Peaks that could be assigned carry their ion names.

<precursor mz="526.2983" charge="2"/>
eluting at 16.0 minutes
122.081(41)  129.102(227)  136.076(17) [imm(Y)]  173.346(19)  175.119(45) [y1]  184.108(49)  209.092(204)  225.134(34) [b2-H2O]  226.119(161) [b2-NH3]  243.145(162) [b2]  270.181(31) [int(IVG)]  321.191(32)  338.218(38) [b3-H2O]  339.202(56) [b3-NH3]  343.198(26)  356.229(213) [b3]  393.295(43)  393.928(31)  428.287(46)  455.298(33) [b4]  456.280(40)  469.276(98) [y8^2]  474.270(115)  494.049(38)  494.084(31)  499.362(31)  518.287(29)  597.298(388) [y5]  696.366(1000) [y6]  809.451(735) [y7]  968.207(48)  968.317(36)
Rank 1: NKIVGYTTR
Conf.: 99%
Next best: n/a
PTMs: none; Chemical formula: C46H78N14O14; Precursor mass error: -0.1 ppm; Matched intensity: 73%; Bond coverage: 5 of 8; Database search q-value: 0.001; Species: Spironucleus salmonicida; Neutral mass: 1050.582 Da; Order not fixed by the main ion series: G5-T8

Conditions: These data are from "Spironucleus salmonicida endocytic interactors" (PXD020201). The sample under study is from Spironucleus salmonicida. Sample conditions: extract: native anti-HA co-immunoprecipitation eluate. Proteins were proteolysed with trypsin. These spectra were measured on Orbitrap Fusion Lumos.